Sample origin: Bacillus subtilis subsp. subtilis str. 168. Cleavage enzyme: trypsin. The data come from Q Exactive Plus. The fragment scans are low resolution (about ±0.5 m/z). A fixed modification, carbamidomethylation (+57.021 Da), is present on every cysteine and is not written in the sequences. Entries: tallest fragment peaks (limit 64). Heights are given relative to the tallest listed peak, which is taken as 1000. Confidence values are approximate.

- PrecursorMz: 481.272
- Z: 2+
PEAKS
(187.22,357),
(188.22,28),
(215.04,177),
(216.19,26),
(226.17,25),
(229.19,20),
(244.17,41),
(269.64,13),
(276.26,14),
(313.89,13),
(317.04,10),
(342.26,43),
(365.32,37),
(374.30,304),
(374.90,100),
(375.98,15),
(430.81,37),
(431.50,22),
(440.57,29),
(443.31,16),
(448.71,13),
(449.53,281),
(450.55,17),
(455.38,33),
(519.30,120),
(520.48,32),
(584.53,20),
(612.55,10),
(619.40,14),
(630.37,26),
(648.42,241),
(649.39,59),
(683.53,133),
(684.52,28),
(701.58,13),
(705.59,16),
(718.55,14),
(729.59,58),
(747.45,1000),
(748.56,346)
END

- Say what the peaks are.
  m/z 244.17: y2
m/z 519.30: y4
m/z 648.42: y5
m/z 747.45: y6
m/z 374.30: y6++
m/z 430.81: y7++
m/z 215.04: b2
m/z 226.17: y2-H2O
m/z 630.37: y5-H2O
m/z 365.32: y6-H2O++
m/z 187.22: a2
m/z 520.48: y4 M+1
m/z 649.39: y5 M+1
m/z 748.56: y6 M+1

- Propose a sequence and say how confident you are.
  * TIVEM[Oxidation]KPK (0.99)

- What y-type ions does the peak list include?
  y2, y4, y5, y6 and y7.

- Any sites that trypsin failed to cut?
  No.